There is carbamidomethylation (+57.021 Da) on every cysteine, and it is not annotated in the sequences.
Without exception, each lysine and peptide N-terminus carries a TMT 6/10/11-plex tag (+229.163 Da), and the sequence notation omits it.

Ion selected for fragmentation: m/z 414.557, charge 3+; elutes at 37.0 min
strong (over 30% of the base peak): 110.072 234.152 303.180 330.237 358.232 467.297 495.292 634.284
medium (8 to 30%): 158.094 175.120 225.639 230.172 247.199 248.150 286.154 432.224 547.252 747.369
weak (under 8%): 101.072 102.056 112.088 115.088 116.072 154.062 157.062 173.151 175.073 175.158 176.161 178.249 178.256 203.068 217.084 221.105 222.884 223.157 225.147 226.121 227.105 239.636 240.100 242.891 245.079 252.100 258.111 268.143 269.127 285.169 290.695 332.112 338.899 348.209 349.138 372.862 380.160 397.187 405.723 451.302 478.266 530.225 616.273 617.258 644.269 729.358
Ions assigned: 101.072 -> Imm-Q; 102.056 -> Imm-E; 110.072 -> Imm-H; 112.088 -> Imm-R-17; 158.094 -> y_1-17; 175.073 -> int. SD-28; 175.120 -> y_1; 203.068 -> int. SD; 217.084 -> int. DE-28; 230.172 -> whole tag; 239.636 -> b_2-17^2+; 240.100 -> int. EQ-18; 245.079 -> int. DE; 248.150 -> b_2^2+; 258.111 -> int. EQ; 285.169 -> y_2-18; 286.154 -> y_2-17; 303.180 -> y_2; 330.237 -> a_1; 332.112 -> int. SDE; 348.209 -> b_4^2+; 358.232 -> b_1; 405.723 -> b_5^2+; 432.224 -> y_3; 467.297 -> a_2; 478.266 -> b_2-17; 495.292 -> b_2; 530.225 -> y_4-17; 547.252 -> y_4; 616.273 -> y_5-18; 617.258 -> y_5-17; 634.284 -> y_5; 729.358 -> y_6-18; 747.369 -> y_6
Top candidate: QHLSDEQR [99%]
Modified residues: only the fixed ones
Chemical formula: C48[13C]4H85N16[15N]O18
Theoretical neutral mass: 1240.6363 Da
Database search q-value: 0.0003
Protein match: histidine kinase (Dhaf_4625, B8FXM5)
Residues: 258-265
Species: Desulfitobacterium hafniense

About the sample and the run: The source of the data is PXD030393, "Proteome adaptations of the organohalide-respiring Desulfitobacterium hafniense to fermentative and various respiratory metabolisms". The sample analysed here came from Desulfitobacterium hafniense DCB-2. The proteins had been digested by trypsin. Instrument: Orbitrap Fusion Lumos, HCD.